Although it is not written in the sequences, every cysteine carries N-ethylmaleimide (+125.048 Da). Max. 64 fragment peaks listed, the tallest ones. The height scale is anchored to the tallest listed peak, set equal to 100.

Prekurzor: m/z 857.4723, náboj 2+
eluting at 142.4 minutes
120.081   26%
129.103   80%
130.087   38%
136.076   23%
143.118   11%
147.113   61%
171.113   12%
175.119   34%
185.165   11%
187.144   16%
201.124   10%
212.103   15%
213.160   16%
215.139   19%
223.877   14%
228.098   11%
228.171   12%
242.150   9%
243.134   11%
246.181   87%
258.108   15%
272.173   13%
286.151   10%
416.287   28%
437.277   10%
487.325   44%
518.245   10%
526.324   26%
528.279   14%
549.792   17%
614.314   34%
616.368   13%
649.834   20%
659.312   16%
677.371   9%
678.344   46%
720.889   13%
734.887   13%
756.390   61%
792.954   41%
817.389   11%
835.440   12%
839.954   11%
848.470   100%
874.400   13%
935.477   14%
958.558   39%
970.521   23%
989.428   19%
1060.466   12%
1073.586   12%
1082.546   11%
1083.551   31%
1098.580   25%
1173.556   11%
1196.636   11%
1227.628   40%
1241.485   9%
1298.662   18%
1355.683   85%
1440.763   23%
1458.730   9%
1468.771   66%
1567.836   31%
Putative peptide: ERLEIDTLQEAGIVK [high]
Molecular formula: C74H128N20O26
Mass error: -0.5 ppm
Explained intensity: 75%
Bond coverage: 12 of 14
Protein match: THO complex subunit 2 (tho2, E2QCS8)
Position in protein: 185-199
Precursor neutral mass: 1712.930 Da
Order not fixed by the main ion series: L3-E4, T7-L8
Peak identities:
147.11,y1+
246.18,y2+
416.29,y4+
487.33,y5+
616.37,y6+
958.56,y9+
1073.59,y10+
792.95,y14++
286.15,b2+
528.28,b4+
756.39,b6+
970.52,b8+
1098.58,b9+
549.79,b9++
1227.63,b10+
614.31,b10++
1298.66,b11+
649.83,b11++
1355.68,b12+
678.34,b12++
1468.77,b13+
734.89,b13++
1567.84,b14+
129.10,y1-H2O+
130.09,y1-NH3+
228.17,y2-H2O+
1440.76,a13+
848.47,p-H2O++
143.12,int GI-CO
171.11,int GI
185.17,int IV-CO
187.14,int TL-CO
213.16,int IV
215.14,int TL
242.15,int LQ
243.13,int LE
258.11,int QE

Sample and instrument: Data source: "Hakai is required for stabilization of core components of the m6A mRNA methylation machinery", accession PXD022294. The sample was obtained from Drosophila melanogaster. Experimental condition: strain: S2R+; material: cells; genotype: control knockdown (lacZ dsRNA). Cleavage enzyme: trypsin. Fragmentation by HCD; spectra measured on Q Exactive Plus.